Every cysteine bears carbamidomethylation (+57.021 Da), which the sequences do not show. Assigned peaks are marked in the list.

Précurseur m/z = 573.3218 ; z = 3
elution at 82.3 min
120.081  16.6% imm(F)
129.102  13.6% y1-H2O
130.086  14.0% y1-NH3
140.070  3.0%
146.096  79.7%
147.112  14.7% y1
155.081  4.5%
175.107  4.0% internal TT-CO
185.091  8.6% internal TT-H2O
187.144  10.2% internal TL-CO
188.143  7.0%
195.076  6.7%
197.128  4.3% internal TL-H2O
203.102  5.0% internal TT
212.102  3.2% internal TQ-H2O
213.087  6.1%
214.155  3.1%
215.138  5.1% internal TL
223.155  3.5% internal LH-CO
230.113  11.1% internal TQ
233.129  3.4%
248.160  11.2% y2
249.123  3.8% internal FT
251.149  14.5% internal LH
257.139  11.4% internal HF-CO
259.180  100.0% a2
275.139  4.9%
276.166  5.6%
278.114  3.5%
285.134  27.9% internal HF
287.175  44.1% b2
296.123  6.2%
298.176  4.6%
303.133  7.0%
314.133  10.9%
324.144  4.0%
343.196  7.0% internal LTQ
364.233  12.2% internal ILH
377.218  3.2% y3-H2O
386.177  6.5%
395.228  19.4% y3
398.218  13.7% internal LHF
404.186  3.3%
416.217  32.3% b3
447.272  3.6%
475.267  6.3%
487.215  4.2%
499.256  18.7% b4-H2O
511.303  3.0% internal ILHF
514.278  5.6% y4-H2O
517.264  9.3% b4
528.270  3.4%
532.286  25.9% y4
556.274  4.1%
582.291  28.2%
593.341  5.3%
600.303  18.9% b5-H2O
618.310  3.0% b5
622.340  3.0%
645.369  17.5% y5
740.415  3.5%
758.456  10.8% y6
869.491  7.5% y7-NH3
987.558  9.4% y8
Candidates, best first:
1. (+26.02)-LFETTLTQILHFTK, probability 0.90
PTMs: an acetaldehyde adduct on the N-terminus
Calculated monoisotopic mass: 1716.9451 Da
Precursor error: -0.9 ppm
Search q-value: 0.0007
Observed mass: 1716.944 Da

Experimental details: Peptides were produced with trypsin as the protease. Spectrometer: Q Exactive.